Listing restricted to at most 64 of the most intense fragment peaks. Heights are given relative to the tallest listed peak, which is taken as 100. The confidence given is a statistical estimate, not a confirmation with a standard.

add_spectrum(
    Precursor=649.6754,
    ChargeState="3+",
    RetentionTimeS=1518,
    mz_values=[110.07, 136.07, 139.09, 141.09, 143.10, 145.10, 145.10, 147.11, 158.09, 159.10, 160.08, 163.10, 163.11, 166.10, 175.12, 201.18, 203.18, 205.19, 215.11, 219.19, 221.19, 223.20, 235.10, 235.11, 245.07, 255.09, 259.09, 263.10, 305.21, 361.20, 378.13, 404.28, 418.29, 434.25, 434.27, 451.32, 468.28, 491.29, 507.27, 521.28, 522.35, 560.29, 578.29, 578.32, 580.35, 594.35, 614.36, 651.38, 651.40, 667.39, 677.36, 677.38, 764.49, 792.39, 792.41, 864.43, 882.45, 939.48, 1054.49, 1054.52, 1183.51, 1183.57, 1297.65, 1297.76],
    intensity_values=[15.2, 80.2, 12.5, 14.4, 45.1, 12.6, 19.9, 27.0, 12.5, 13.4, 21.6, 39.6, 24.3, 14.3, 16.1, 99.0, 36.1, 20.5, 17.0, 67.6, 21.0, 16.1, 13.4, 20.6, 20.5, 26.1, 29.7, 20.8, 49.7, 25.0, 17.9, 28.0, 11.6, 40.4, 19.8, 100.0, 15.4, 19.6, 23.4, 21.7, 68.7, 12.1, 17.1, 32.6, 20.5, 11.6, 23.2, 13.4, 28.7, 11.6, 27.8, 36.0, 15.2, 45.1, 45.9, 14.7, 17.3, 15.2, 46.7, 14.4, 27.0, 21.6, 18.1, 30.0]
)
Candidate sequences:
1. (itraq8)-ESGVDFDELEAK(itraq8) - firm, 99%
Modifications: an iTRAQ 8-plex tag on the N-terminus and an iTRAQ 8-plex tag on K12
Elemental formula: C71[13C]14H135N19[15N]2O30
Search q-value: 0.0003
Protein match: non-specific serine/threonine protein kinase (TEU_04390, A0A097QT34)
Precursor neutral mass: 1946.004 Da
Order taken from the database: none
Peak assignments: 451.32 (y1), 522.35 (y2), 651.40 (y3), 764.49 (y4), 434.25 (b1), 521.28 (b2), 578.32 (b3), 677.38 (b4), 792.41 (b5), 939.48 (b6), 1054.49 (b7), 560.29 (b3-H2O)

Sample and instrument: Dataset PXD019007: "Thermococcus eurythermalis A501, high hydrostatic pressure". Sample source (organism): Thermococcus eurythermalis. Experimental condition: strain: A501; material: cells; medium: Thermococcales rich medium; genome: CP008887-CP008888. The protease used was trypsin. Data acquired on TripleTOF 5600.